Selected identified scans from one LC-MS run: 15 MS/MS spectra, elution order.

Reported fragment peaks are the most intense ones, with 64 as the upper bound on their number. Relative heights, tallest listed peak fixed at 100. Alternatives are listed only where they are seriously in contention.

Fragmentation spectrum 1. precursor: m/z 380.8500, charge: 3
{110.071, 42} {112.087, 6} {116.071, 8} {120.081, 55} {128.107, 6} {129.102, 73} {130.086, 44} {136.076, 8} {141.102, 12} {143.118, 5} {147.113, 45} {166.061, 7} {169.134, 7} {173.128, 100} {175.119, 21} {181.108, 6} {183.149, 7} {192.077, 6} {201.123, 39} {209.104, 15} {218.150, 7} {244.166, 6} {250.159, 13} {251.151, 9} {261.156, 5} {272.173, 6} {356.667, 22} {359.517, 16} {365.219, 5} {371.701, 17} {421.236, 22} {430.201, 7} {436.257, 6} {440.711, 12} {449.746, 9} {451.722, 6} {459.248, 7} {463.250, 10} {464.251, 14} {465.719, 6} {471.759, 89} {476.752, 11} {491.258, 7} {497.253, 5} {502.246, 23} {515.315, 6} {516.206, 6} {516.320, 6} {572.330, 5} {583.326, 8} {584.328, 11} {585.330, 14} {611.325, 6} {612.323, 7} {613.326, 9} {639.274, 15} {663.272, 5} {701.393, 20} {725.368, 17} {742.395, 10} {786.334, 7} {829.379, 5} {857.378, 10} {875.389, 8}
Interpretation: M(+15.99)LERDDFAK
Probability correct: 99%
Not ruled out: none found
Formula: C48H77N13O17S
Theoretical neutral mass: 1139.5281 Da
Mass error: +0.1 ppm
Protein match: Tyrosine--tRNA ligase (tyrS, A0A857DPG7)
Measured neutral mass: 1139.528 Da
Order not fixed by the main ion series: E3-D6
Fragment matches:
R-NH3 immonium: 112.087
F immonium: 120.081
y1-H2O+: 129.102
y1-NH3+: 130.086
y1+: 147.113
y2-NH3+: 201.123
y2+: 218.150
p-CH4SO+++: 359.517
y3+: 365.219
y7++: 440.711
y8++: 497.253
internal ERDD: 516.206

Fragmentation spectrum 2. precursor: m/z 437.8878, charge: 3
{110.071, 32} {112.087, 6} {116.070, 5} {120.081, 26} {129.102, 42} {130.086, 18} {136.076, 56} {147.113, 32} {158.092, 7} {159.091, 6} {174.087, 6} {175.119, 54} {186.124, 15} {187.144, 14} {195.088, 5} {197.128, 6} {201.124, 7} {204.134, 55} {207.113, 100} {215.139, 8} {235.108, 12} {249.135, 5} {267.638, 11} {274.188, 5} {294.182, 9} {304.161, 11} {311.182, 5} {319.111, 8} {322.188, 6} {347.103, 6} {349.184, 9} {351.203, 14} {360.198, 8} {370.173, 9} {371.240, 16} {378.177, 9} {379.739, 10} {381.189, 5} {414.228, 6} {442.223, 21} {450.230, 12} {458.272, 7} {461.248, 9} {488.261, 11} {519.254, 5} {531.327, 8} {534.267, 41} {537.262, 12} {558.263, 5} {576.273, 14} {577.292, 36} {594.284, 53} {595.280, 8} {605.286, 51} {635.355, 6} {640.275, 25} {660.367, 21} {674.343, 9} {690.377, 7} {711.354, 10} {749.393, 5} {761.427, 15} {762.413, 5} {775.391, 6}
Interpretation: RPGMYIGSTSSR
Probability correct: 99%
Not ruled out: none found
Formula: C54H90N18O18S
Theoretical neutral mass: 1310.6401 Da
Mass error: +1.1 ppm
Protein match: DNA gyrase subunit B (gyrB, A0A857DEN0)
Measured neutral mass: 1310.642 Da
Order not fixed by the main ion series: R1-G3
Fragment matches:
R-NH3 immonium: 112.087
Y immonium: 136.076
y1-NH3+: 158.092
y1+: 175.119
b3+: 311.182
y3+: 349.184
a4+: 414.228
b4+: 442.223
y4+: 450.230
y5-H2O+: 519.254
y5+: 537.262
y6-H2O+: 576.273
a5+: 577.292
y6+: 594.284
b5+: 605.286
b7+: 775.391

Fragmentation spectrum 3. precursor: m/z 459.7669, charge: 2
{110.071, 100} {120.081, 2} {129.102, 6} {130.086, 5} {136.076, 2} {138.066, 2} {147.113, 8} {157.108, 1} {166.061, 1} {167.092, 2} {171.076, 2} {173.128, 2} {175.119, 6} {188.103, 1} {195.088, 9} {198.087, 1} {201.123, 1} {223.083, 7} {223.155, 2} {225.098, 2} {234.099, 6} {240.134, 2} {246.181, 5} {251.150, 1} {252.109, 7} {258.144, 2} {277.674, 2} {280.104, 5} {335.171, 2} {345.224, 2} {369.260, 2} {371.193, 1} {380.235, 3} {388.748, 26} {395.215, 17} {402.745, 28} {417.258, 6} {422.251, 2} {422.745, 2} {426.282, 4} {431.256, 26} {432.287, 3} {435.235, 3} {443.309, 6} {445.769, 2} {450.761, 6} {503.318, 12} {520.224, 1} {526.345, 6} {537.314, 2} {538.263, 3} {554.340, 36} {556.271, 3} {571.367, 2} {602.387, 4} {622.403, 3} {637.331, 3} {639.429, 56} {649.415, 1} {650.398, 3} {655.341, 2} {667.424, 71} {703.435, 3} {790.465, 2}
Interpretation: QSTVASVVK
Probability correct: 90%
Not ruled out: none found
Formula: C39H71N11O14
Theoretical neutral mass: 917.5182 Da
Mass error: +1.1 ppm
Protein match: ATP synthase subunit alpha (atpA, A0A857DK31)
Measured neutral mass: 917.519 Da
Order not fixed by the main ion series: A5-V7
Fragment matches:
y1-H2O+: 129.102
y1-NH3+: 130.086
y1+: 147.113
a2+: 188.103
b2-H2O+: 198.087
y2+: 246.181
p-H2O++: 450.761
y5+: 503.318
b6-H2O+: 556.271
y6+: 602.387
b7-H2O+: 655.341
y7+: 703.435
y8+: 790.465

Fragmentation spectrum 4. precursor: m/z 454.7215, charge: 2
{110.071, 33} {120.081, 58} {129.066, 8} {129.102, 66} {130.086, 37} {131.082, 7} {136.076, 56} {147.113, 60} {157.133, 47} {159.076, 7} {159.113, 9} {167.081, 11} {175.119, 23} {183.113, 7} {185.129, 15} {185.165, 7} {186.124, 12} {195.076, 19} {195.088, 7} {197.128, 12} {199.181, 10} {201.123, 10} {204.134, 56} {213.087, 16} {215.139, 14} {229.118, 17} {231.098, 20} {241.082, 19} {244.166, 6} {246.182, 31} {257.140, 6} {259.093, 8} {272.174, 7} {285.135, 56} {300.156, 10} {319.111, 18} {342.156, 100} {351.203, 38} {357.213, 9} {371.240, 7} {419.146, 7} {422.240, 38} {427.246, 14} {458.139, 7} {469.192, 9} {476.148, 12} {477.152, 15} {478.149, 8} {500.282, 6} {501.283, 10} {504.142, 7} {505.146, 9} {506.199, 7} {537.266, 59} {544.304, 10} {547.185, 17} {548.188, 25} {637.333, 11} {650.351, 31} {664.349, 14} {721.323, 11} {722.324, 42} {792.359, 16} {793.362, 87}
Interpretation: EELDAFGK
Probability correct: 99%
Not ruled out: none found
Formula: C40H61N9O15
Theoretical neutral mass: 907.4287 Da
Mass error: -0.3 ppm
Protein match: UPF0237 protein GQ588_01905 (GQ588_01905, A0A857DE32)
Measured neutral mass: 907.428 Da
Order not fixed by the main ion series: none
Fragment matches:
F immonium: 120.081
y1-H2O+: 129.102
y1-NH3+: 130.086
y1+: 147.113
y2-H2O+: 186.124
y2+: 204.134
a2+: 231.098
b2-H2O+: 241.082
b2+: 259.093
internal LDA: 300.156
y3+: 351.203
y4+: 422.240
b4-H2O+: 469.192
y5+: 537.266
y6+: 650.351

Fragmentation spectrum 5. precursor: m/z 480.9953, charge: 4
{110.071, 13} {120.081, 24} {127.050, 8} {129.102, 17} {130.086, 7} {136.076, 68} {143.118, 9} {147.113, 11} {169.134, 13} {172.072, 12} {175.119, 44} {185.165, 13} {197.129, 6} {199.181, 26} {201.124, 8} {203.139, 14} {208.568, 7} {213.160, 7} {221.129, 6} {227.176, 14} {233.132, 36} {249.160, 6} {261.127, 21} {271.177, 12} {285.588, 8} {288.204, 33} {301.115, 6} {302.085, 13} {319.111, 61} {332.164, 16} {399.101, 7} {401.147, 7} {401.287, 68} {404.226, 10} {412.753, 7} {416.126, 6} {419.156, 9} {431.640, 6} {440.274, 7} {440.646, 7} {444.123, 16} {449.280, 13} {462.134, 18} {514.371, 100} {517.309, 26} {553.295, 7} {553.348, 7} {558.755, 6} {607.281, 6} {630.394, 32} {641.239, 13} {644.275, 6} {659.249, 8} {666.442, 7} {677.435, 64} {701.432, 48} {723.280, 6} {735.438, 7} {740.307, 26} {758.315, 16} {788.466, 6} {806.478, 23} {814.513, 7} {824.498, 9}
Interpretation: IVDDMELM(+15.99)EYLIHRK
Probability correct: 90%
Not ruled out: none found
Formula: C84H137N21O26S2
Theoretical neutral mass: 1919.9485 Da
Mass error: +1.9 ppm
Measured neutral mass: 1919.952 Da
Order not fixed by the main ion series: I1-V2, D3-L7, M8-Y10, H13-R14
Fragment matches:
H immonium: 110.071
y1-H2O+: 129.102
y1-NH3+: 130.086
Y immonium: 136.076
y1+: 147.113
a2+: 185.165
b2+: 213.160
y3+: 440.274
y8++: 553.295
y5+: 666.442

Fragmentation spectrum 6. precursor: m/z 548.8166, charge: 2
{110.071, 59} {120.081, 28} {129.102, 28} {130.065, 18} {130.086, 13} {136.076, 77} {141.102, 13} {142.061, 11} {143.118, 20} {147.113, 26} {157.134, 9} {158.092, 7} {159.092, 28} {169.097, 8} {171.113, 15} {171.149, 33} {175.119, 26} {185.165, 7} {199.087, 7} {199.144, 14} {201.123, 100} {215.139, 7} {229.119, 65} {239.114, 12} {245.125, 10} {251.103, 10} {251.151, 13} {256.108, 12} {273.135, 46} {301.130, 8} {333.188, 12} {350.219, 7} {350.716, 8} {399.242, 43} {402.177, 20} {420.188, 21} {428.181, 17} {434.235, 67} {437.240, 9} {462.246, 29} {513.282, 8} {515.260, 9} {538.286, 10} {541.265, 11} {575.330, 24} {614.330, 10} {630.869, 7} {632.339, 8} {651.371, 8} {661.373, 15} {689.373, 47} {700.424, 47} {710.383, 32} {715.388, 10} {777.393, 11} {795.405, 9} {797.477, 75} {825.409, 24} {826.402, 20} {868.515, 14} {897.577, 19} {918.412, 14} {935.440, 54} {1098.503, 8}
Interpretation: DLAPPLETIK
Probability correct: 90%
Not ruled out: none found
Formula: C50H85N11O16
Theoretical neutral mass: 1095.6176 Da
Mass error: +1.0 ppm
Protein match: Stage 0 sporulation protein A homolog (GQ588_13725, A0A857DLD9)
Measured neutral mass: 1095.619 Da
Order not fixed by the main ion series: D1-L2, P5-I9
Fragment matches:
y1-H2O+: 129.102
y1-NH3+: 130.086
y1+: 147.113
a2+: 201.123
b2+: 229.119
y6++: 350.716
y7++: 399.242
internal PPLE: 437.240
internal PPLET: 538.286
internal PPLETI: 651.371
y6+: 700.424
y7+: 797.477
y8+: 868.515
Looks chimeric with: RGTFLNMDYITASR (3+), giving y1+ 175.119, y3+ 333.188, y4+ 434.235, b4+ 462.246, b5+ 575.330, b6+ 689.373, y6+ 710.383, y7+ 825.409, b8+ 935.440, b9+ 1098.503

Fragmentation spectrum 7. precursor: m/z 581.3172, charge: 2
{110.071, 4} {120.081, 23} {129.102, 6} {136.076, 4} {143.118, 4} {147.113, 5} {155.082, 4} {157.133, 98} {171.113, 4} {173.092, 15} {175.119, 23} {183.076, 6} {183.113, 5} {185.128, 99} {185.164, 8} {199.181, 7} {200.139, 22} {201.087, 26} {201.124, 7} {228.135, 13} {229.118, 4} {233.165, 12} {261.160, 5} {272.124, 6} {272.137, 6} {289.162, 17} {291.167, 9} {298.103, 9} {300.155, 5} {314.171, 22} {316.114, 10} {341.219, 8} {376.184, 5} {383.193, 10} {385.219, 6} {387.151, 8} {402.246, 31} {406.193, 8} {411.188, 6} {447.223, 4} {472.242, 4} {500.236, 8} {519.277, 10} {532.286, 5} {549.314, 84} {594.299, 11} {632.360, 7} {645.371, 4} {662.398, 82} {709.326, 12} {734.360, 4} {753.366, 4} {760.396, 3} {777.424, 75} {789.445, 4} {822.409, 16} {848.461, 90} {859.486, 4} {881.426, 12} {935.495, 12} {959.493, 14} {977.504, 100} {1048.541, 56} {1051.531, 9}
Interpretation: LAEADIFLNR
Probability correct: 99%
Not ruled out: none found
Formula: C52H84N14O16
Theoretical neutral mass: 1160.6190 Da
Mass error: +0.8 ppm
Protein match: ABC transporter substrate-binding protein (GQ588_01750, A0A857DDZ7)
Measured neutral mass: 1160.620 Da
Order not fixed by the main ion series: none
Fragment matches:
F immonium: 120.081
a2+: 157.133
internal AE-CO: 173.092
y1+: 175.119
internal AE-H2O: 183.076
b2+: 185.128
internal LN-CO: 200.139
internal AE: 201.087
internal DI-CO: 201.124
internal LN: 228.135
internal DI: 229.118
internal IF-CO: 233.165
internal IF: 261.160
internal AEA: 272.124
y2-NH3+: 272.137
y2+: 289.162
internal EAD-H2O: 298.103
internal ADI: 300.155
b3+: 314.171
internal EAD: 316.114
internal DIF: 376.184
y3-NH3+: 385.219
internal AEAD: 387.151
y3+: 402.246
internal ADIF: 447.223
a5+: 472.242
b5+: 500.236
y4-NH3+: 532.286
y4+: 549.314
y5-NH3+: 645.371
y5+: 662.398
y6+: 777.424
y7+: 848.461
y8-H2O+: 959.493
y8+: 977.504
y9+: 1048.541

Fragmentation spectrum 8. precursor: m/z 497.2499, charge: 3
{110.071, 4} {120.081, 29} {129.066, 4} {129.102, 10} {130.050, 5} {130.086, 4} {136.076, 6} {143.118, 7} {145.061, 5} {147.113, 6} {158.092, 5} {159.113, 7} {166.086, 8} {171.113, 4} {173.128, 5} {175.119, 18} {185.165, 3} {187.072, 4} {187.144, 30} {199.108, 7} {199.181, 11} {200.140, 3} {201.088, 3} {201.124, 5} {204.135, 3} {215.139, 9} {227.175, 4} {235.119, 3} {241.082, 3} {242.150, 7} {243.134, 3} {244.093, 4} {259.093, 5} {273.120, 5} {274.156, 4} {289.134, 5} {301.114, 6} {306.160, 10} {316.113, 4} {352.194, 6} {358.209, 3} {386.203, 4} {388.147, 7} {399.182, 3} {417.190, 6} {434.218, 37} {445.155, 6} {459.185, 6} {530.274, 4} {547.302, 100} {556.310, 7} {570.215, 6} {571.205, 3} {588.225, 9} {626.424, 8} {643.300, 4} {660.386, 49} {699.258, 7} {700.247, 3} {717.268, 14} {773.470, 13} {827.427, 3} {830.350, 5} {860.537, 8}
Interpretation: SGQDAEELILQMR
Probability correct: 99%
Not ruled out: none found
Formula: C61H104N18O23S
Theoretical neutral mass: 1488.7242 Da
Mass error: +2.4 ppm
Protein match: Serine--tRNA ligase (serS, A0A857DFW0)
Measured neutral mass: 1488.728 Da
Order not fixed by the main ion series: S1-G2
Fragment matches:
b2+: 145.061
y1-NH3+: 158.092
y1+: 175.119
internal DA: 187.072
internal LI-CO: 199.181
internal AE: 201.088
internal EL-CO: 215.139
internal LI: 227.175
internal EE-H2O: 241.082
internal LQ: 242.150
internal EL: 243.134
internal QD: 244.093
internal EE: 259.093
b3+: 273.120
y4++: 274.156
y2-NH3+: 289.134
internal GQD: 301.114
y2+: 306.160
internal DAE: 316.113
b4+: 388.147
y3-NH3+: 417.190
y3+: 434.218
internal DAEE: 445.155
b5+: 459.185
y4-NH3+: 530.274
y4+: 547.302
b6-H2O+: 570.215
b6-NH3+: 571.205
b6+: 588.225
y5+: 660.386
b7-H2O+: 699.258
b7-NH3+: 700.247
b7+: 717.268
y6+: 773.470
b8+: 830.350

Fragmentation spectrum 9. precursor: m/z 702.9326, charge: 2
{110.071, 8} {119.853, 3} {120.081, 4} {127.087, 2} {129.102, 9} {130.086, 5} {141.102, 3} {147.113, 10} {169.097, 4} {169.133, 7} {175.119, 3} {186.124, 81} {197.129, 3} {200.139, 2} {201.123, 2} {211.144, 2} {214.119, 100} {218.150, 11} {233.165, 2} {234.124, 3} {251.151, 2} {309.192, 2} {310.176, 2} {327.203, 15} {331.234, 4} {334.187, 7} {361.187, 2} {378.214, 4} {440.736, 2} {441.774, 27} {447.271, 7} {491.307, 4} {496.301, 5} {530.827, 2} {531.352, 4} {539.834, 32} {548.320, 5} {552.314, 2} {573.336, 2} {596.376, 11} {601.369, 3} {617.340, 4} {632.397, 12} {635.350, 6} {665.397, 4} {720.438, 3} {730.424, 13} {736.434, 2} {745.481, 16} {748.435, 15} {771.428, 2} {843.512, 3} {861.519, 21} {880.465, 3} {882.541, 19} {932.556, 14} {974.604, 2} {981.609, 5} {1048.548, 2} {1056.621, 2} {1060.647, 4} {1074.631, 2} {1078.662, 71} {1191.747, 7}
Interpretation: NVIPVHLTSLLAK
Probability correct: 99%
Not ruled out: none found
Formula: C65H113N17O17
Theoretical neutral mass: 1403.8500 Da
Mass error: +0.4 ppm
Protein match: UDP-N-acetylglucosamine 1-carboxyvinyltransferase (murA, A0A857DKA5)
Measured neutral mass: 1403.851 Da
Order not fixed by the main ion series: N1-V2, S9-L10
Fragment matches:
H immonium: 110.071
y1-H2O+: 129.102
y1-NH3+: 130.086
y1+: 147.113
internal PV-CO: 169.133
a2+: 186.124
internal PV: 197.129
y2-H2O+: 200.139
y2-NH3+: 201.123
internal IP: 211.144
b2+: 214.119
y2+: 218.150
internal HL: 251.151
b3-H2O+: 309.192
b3-NH3+: 310.176
b3+: 327.203
y3+: 331.234
internal PVH: 334.187
y8++: 441.774
internal IPVH: 447.271
y9++: 491.307
y10-H2O++: 530.827
y5+: 531.352
y10++: 539.834
internal PVHLT: 548.320
y11++: 596.376
y6+: 632.397
internal PVHLTS: 635.350
y7+: 745.481
y8+: 882.541
y9+: 981.609
b10-H2O+: 1056.621
y10-H2O+: 1060.647
b10+: 1074.631
y10+: 1078.662
y11+: 1191.747

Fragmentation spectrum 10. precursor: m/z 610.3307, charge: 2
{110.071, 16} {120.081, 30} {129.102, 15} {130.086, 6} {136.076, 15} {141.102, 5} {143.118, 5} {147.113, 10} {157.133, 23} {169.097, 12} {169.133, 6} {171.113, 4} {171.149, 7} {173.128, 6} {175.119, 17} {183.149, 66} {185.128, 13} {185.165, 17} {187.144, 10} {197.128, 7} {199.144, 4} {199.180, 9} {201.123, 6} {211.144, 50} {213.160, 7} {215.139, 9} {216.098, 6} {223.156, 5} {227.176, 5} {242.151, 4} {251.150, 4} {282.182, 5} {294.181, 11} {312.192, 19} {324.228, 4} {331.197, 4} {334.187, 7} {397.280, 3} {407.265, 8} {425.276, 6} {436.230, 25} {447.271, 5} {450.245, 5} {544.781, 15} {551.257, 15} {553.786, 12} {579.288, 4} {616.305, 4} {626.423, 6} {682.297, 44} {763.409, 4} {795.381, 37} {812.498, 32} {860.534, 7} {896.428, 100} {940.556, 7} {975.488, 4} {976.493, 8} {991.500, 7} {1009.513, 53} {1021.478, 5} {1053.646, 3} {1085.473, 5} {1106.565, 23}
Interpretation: IPLTIMDFNR
Probability correct: 99%
Not ruled out: none found
Formula: C55H90N14O15S
Theoretical neutral mass: 1218.6431 Da
Mass error: +3.1 ppm
Protein match: Sulfide/dihydroorotate dehydrogenase-like FAD/NAD-binding protein (GQ588_06905, A0A857DI46)
Measured neutral mass: 1218.647 Da
Order not fixed by the main ion series: F8-N9
Fragment matches:
F immonium: 120.081
y1+: 175.119
a2+: 183.149
internal LT-CO: 187.144
internal LT-H2O: 197.128
b2+: 211.144
internal LT: 215.139
internal PLT-H2O: 294.181
internal PLT: 312.192
b3+: 324.228
a4+: 397.280
b4-H2O+: 407.265
b4+: 425.276
y3+: 436.230
y9-H2O++: 544.781
y4+: 551.257
y9++: 553.786
y5+: 682.297
y6+: 795.381
y7+: 896.428
y8-H2O+: 991.500
y8+: 1009.513
y9+: 1106.565

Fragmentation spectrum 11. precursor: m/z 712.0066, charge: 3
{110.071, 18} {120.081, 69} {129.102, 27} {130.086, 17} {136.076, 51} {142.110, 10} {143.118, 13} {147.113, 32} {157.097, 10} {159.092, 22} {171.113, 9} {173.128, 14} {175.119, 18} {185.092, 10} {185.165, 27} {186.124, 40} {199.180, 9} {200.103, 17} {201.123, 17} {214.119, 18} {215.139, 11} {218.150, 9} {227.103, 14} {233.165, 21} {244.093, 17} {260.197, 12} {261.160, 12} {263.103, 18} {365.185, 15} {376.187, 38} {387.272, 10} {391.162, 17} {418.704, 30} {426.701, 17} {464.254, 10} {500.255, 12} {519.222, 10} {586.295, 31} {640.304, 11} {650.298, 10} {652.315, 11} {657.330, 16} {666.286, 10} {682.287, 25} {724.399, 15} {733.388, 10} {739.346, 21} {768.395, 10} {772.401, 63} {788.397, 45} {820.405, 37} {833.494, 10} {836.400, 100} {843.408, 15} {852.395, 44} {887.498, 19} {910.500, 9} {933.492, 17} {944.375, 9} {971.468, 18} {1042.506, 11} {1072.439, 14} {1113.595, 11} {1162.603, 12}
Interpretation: AQTM(+15.99)AYFDQLIPSGMVM(+15.99)AK
Probability correct: 99%
Not ruled out: none found
Formula: C93H148N22O29S3
Theoretical neutral mass: 2132.9945 Da
Mass error: +1.6 ppm
Protein match: 2-hydroxyacyl-CoA dehydratase (GQ588_12615, A0A857DJ96)
Measured neutral mass: 2132.998 Da
Order not fixed by the main ion series: A1-Q2, T3-A5, F7-D8, G14-M15
Fragment matches:
F immonium: 120.081
y1-H2O+: 129.102
y1-NH3+: 130.086
Y immonium: 136.076
y1+: 147.113
b2+: 200.103
y2-NH3+: 201.123
y2+: 218.150
y3+: 365.185
internal FDQ: 391.162
y8++: 418.704
y4+: 464.254
b5+: 519.222
y6+: 652.315
b6+: 682.287
y7+: 739.346
y8-CH4SO+: 772.401
y8+: 836.400
b8+: 944.375
b9+: 1072.439
Looks chimeric with: IFDLIGLSSEEAK (2+), giving b2+ 261.160, b3+ 376.187, y6+ 650.298, y8+ 820.405, y9+ 933.492

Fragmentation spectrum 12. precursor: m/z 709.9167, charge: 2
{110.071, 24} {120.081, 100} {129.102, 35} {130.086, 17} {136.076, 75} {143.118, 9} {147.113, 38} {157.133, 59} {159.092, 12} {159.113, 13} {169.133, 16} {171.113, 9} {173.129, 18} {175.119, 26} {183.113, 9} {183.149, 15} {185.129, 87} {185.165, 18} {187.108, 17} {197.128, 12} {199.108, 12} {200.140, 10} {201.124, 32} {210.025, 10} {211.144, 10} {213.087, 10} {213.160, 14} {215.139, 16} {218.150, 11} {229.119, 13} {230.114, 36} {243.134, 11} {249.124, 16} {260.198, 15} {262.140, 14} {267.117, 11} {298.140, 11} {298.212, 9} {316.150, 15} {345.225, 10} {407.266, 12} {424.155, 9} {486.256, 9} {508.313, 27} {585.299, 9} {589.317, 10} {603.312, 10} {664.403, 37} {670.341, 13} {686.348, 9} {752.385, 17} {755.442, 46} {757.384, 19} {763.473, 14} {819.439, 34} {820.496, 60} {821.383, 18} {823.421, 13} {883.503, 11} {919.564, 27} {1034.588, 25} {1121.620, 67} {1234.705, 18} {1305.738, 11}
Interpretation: IAISDVGVGVTFLK
Probability correct: 99%
Not ruled out: none found
Formula: C66H111N15O19
Theoretical neutral mass: 1417.8181 Da
Mass error: +0.5 ppm
Protein match: Sugar ABC transporter substrate-binding protein (GQ588_00960, A0A857DFQ7)
Measured neutral mass: 1417.819 Da
Order not fixed by the main ion series: G9-V10
Fragment matches:
F immonium: 120.081
y1-H2O+: 129.102
y1-NH3+: 130.086
y1+: 147.113
a2+: 157.133
internal IS-CO: 173.129
internal IS-H2O: 183.113
b2+: 185.129
internal IS: 201.124
internal TF: 249.124
y2+: 260.198
internal ISD-H2O: 298.140
b3+: 298.212
internal ISD: 316.150
y3+: 407.266
y4+: 508.313
y6+: 664.403
y7+: 763.473
y8+: 820.496
y9+: 919.564
y10+: 1034.588
y11+: 1121.620
y12+: 1234.705
y13+: 1305.738

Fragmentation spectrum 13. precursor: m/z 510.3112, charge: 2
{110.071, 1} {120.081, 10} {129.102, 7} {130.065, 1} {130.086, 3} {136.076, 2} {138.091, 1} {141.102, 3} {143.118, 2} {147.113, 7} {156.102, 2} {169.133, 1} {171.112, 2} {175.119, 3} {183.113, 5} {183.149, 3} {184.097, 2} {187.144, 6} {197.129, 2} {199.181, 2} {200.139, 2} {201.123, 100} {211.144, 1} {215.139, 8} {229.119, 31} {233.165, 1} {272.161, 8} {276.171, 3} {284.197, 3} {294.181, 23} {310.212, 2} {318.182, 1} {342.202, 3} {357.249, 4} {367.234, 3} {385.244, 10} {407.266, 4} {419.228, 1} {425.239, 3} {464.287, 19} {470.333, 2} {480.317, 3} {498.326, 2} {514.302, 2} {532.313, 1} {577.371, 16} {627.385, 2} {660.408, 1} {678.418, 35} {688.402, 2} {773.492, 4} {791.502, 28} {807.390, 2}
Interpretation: DLLTIGIFK
Probability correct: 99%
Not ruled out: none found
Formula: C49H82N10O13
Theoretical neutral mass: 1018.6063 Da
Mass error: +1.5 ppm
Protein match: Hypoxanthine phosphoribosyltransferase (hpt, A0A857DIX6)
Measured neutral mass: 1018.608 Da
Order not fixed by the main ion series: D1-L2
Fragment matches:
F immonium: 120.081
y1-H2O+: 129.102
y1-NH3+: 130.086
internal IG-CO: 143.118
y1+: 147.113
internal IG: 171.112
internal LT-CO: 187.144
internal LT-H2O: 197.129
a2+: 201.123
internal LT: 215.139
b2+: 229.119
internal TIG: 272.161
y2-H2O+: 276.171
internal IGI: 284.197
y2+: 294.181
internal GIF: 318.182
b3+: 342.202
internal LTIG: 385.244
y3+: 407.266
b4-H2O+: 425.239
y4+: 464.287
y5+: 577.371
y6-H2O+: 660.408
y6+: 678.418
y7-H2O+: 773.492
y7+: 791.502

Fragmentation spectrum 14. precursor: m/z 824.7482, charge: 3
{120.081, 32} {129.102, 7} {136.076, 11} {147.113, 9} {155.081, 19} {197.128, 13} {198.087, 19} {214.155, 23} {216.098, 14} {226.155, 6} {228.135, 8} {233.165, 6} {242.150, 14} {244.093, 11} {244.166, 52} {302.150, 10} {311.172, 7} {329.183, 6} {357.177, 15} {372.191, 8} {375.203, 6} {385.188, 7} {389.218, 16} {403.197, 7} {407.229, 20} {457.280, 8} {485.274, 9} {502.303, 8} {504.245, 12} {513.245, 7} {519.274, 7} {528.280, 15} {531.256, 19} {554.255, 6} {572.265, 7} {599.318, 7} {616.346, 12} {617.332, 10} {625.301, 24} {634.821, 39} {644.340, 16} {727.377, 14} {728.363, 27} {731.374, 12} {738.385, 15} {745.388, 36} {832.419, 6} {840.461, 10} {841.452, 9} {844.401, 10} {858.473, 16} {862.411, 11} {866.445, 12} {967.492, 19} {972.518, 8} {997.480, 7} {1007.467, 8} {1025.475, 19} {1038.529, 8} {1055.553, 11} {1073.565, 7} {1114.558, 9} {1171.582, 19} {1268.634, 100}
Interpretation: QIFINEINTMPGFTQISMYPK
Probability correct: 99%
Not ruled out: none found
Formula: C113H174N26O32S2
Theoretical neutral mass: 2471.2229 Da
Mass error: -0.0 ppm
Protein match: D-alanine--D-alanine ligase (ddl, A0A857DIT1)
Measured neutral mass: 2471.223 Da
Order not fixed by the main ion series: Q1-I2, S17-M18
Fragment matches:
F immonium: 120.081
y1-H2O+: 129.102
Y immonium: 136.076
y1+: 147.113
internal PG: 155.081
internal NT-H2O: 198.087
a2+: 214.155
internal NT: 216.098
y2-H2O+: 226.155
internal IN: 228.135
b2+: 242.150
internal NE: 244.093
y2+: 244.166
internal PGF: 302.150
internal INT-H2O: 311.172
internal INT: 329.183
internal INE: 357.177
b3-NH3+: 372.191
internal FIN: 375.203
b3+: 389.218
internal PGFT: 403.197
y3+: 407.229
b4-NH3+: 485.274
b4+: 502.303
internal FINE: 504.245
internal PGFTQ: 531.256
b5-NH3+: 599.318
b5+: 616.346
y5+: 625.301
y11++: 634.821
internal PGFTQI: 644.340
b6-H2O+: 727.377
b6-NH3+: 728.363
y6+: 738.385
b6+: 745.388
b7-H2O+: 840.461
b7-NH3+: 841.452
b7+: 858.473
y7+: 866.445
y8+: 967.492
b8+: 972.518
b9-H2O+: 1055.553
b9+: 1073.565
y9+: 1114.558
y10+: 1171.582
y11+: 1268.634

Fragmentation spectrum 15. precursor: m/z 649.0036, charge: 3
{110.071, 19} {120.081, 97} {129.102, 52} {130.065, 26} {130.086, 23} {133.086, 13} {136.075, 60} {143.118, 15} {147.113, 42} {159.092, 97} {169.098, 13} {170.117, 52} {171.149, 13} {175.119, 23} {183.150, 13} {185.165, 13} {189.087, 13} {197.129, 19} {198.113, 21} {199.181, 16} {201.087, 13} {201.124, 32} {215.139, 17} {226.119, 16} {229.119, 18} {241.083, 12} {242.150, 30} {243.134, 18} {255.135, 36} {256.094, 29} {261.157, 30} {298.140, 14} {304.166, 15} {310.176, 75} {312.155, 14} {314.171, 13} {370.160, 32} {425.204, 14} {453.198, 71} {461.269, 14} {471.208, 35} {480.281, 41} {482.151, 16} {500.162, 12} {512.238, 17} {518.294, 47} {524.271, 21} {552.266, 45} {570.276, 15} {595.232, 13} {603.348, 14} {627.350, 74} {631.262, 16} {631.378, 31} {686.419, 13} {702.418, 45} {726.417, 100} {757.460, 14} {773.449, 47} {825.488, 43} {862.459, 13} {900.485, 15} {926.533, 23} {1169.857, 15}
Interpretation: EEDGSLIEIWAAIGSLNK
Probability correct: 90%
Not ruled out: none found
Formula: C86H137N21O30
Theoretical neutral mass: 1943.9840 Da
Mass error: +2.5 ppm
Protein match: Uncharacterized protein (GQ588_11020, A0A857DLX4)
Measured neutral mass: 1943.989 Da
Order not fixed by the main ion series: E1-L6, I7-W10, S15-L16
Fragment matches:
y1-H2O+: 129.102
y1-NH3+: 130.086
y1+: 147.113
W immonium: 159.092
b2-H2O+: 241.083
internal AIG: 242.150
y2+: 261.157
y4+: 461.269
b5-H2O+: 500.162
y5+: 518.294
b6+: 631.262
y6+: 631.378
y7+: 702.418
y8+: 773.449

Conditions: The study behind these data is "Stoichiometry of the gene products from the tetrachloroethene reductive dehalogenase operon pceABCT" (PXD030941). Sample source (organism): Dehalobacter restrictus. Proteins were digested with trypsin. The measurements used Orbitrap Exploris 480 as the mass spectrometer and HCD for fragmentation.